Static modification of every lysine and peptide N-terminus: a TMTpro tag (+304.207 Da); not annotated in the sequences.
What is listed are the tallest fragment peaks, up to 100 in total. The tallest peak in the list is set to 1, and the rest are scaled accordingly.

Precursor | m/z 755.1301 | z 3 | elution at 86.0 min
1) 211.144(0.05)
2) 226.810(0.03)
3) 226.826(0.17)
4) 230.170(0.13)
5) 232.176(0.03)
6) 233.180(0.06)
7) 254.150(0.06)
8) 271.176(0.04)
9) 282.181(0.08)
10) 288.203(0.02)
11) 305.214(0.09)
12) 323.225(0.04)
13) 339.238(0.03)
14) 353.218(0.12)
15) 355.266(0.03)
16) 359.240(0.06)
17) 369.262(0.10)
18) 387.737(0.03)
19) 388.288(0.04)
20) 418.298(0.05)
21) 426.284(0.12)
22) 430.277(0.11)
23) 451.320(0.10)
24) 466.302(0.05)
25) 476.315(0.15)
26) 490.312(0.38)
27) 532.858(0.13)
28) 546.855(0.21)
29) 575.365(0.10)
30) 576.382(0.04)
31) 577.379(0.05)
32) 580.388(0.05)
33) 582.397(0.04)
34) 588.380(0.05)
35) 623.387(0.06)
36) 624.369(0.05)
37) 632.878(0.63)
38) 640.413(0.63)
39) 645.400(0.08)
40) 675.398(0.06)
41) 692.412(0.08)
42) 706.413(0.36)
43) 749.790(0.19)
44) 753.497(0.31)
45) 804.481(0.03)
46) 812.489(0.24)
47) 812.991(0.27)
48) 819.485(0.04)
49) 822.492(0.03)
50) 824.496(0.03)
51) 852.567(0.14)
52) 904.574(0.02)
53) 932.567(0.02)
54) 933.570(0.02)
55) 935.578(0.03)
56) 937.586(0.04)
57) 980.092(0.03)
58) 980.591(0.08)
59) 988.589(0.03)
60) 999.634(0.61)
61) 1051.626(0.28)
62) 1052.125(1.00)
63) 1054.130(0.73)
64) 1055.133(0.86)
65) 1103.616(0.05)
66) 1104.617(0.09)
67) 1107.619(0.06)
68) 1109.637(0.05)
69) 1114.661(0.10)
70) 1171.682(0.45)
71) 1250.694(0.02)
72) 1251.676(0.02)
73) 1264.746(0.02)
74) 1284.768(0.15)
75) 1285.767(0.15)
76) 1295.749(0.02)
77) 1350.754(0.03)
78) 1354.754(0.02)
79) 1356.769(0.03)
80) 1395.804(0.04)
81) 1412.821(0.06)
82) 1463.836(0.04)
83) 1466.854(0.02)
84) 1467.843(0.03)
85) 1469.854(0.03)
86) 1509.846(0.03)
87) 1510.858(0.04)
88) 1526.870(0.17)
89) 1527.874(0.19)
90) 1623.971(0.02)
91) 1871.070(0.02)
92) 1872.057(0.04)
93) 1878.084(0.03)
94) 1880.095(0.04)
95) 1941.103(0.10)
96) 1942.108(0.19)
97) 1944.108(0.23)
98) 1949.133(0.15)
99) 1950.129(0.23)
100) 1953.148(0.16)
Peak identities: 288.20 y2 +IR, 359.24 y3 +A, 430.28 y4 +A, 640.41 y6 +PI, 753.50 y7 +L, 852.57 y8 +V, 999.63 y9 +F, 1114.66 y10 +D, 1171.68 y11 +G, 1284.77 y12 +L, 1412.82 y13 +Q, 1526.87 y14 +N, 369.26 b1(2+) +K, 426.28 b2(2+) +N, 490.31 b3(2+) +Q, 546.86 b4(2+) +L, 575.37 b5(2+) +G, 1264.75 b6 +D, 632.88 b6(2+), 706.41 b7(2+) +F, 1623.97 b9 +VL, 812.49 b9(2+), 988.59 b13(2+), 271.18 y2-17, 623.39 y6-17, 1395.80 y13-17, 1509.85 y14-17, 624.37 b6-17(2+), 211.14 internal LP, 282.18 internal PIA, 353.22 internal PIAA, 466.30 internal PIAAI, 305.21 whole tag, 812.99 b9(2+) iso1, 1285.77 y12 iso1, 1510.86 y14-17 iso1, 1527.87 y14 iso1
What it could be: {"KNQLGDFVLPIAAIR": "very strong"}
Monoisotopic mass: 2262.3709 Da | Precursor error: -1.1 ppm | Matched intensity: 49% | Bond coverage: 12 of 14 | Taxon: Bdellovibrio bacteriovorus | Observed mass: 2262.368 Da

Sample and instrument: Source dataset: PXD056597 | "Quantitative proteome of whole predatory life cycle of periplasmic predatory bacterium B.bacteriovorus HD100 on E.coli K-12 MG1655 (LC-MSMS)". The sample analysed here came from Bdellovibrio bacteriovorus HD100. Sample conditions: strain: HD100 and K-12 MG1655; material: cell pellet; genotype: wild type; medium: Ca/HEPES buffer. Digestion: trypsin. MS used: Orbitrap Fusion Lumos.